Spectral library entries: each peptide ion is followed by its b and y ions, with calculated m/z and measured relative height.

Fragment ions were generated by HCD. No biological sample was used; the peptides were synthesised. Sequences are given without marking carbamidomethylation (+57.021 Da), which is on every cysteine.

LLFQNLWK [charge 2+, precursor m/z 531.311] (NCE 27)
147.113	5	y1
227.175	28	b2
333.192	8	y2
374.244	2	b3
418.227	13	y6^2
446.276	2	y3
474.769	4	y7^2
560.319	7	y4
616.345	1	b5
688.378	14	y5
729.429	1	b6
835.446	100	y6
948.530	14	y7

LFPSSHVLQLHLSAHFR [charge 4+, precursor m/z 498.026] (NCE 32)
175.119	11	y1
230.127	1	y3^2
261.160	21	b2
309.161	1	y5^2
322.187	4	y2
365.703	6	y6^2
434.233	15	y7^2
459.246	7	y3
486.609	9	y12^3
487.273	6	b13^3
490.775	6	y8^2
505.277	3	b9^2
515.620	10	y13^3
530.283	15	y4
544.630	15	y14^3
554.804	4	y9^2
576.981	100	y15^3
611.346	20	y10^2
617.315	58	y5
626.004	6	y16^3
660.880	15	y11^2
729.410	11	y12^2
730.399	37	y6
772.926	11	y13^2
816.442	13	y14^2
867.458	12	y7
980.542	5	y8
1108.601	3	y9
1221.685	3	y10

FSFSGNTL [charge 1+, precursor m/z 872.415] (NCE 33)
132.102	3	y1
233.150	27	y2
235.108	100	b2
347.193	7	y3
382.176	14	b3
469.208	23	b4
491.246	13	y5
526.230	9	b5
638.314	13	y6
640.273	17	b6
741.320	18	b7

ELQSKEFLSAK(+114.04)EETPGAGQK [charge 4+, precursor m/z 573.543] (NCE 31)
147.113	13	y1
243.134	10	b2
275.171	3	y2
279.156	63	y6^2
329.680	3	y7^2
332.193	9	y3
371.193	3	b3
403.230	9	y4
459.245	2	b11^3
460.251	26	y5
557.304	100	y6
567.295	2	b10^2
579.791	24	y10^2
611.307	2	b15^3
615.310	10	y11^2
630.314	3	b16^3
658.352	18	y7
658.826	22	y12^2
683.680	3	y18^3
688.364	3	b11^2
715.362	11	b6
787.394	16	y8
862.430	6	b7
916.437	28	y9
1133.584	3	b10